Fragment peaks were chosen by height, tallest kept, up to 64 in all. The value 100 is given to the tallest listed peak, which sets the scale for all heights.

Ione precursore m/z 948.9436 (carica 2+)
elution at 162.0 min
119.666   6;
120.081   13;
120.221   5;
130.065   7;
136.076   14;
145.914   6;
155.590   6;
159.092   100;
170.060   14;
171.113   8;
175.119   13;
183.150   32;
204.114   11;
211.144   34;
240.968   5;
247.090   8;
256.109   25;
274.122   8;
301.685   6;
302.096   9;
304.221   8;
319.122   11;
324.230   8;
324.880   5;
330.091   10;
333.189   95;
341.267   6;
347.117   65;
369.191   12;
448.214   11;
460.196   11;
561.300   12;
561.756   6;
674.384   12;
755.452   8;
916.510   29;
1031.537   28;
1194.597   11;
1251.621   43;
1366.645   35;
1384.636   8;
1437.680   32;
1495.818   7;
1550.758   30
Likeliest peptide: WC(cam)LADGYDLEILDGTR
Probability: 0.99
Theoretical neutral mass: 1895.8724 Da
Explained intensity: 67%
Bonds covered: 12 of 15
Measured neutral mass: 1895.873 Da
Peak identities: y(1) at 175.12; y(3) at 333.19; y(4) at 448.21; y(5) at 561.30; y(6) at 674.38; y(8) at 916.51; y(9) at 1031.54; y(10) at 1194.60; y(11) at 1251.62; y(12) at 1366.65; y(13) at 1437.68; y(14) at 1550.76; b(2) at 347.12; b(3) at 460.20; a(2) at 319.12; internal C(cam)L at 274.12; immonium Y at 136.08; immonium W at 159.09

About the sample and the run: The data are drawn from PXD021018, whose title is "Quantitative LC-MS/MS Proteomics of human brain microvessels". This sample is of Homo sapiens origin. The sample: material: brain microvessels; extract: tryptic peptides (FASP). Digestion protease: trypsin. Note that the data were acquired on Q Exactive HF with HCD fragmentation.